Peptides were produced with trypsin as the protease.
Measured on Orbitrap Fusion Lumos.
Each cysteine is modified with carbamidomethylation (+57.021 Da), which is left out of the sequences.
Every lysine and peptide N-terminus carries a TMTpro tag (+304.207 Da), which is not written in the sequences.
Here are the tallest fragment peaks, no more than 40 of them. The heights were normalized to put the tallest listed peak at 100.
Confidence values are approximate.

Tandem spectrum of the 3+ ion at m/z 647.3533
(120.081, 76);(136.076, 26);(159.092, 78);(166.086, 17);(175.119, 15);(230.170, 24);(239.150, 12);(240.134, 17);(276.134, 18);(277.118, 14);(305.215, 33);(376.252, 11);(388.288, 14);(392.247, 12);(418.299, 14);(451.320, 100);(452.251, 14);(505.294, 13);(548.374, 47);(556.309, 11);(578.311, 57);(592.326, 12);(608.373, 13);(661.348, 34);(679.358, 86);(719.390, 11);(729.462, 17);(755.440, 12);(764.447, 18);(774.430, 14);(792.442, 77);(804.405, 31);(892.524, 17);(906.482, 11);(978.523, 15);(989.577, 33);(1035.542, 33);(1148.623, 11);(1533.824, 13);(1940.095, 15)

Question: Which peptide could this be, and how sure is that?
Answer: AESPDFPYLNTLLR, 0.99

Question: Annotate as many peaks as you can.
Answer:
mz,ion
120.081,imm. F
305.215,tag ion
989.577,y8
804.405,b5
136.076,imm. Y
892.524,y7
729.462,y6
175.119,y1
505.294,b2
592.326,b3
376.252,b1

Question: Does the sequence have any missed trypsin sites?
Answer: No.

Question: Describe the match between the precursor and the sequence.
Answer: From the calculated m/z, 647.3531, an error of +0.3 ppm follows.

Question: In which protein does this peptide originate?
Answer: Exosome complex exonuclease RRP44 (Dis3, Q9CSH3), residues 728 to 741.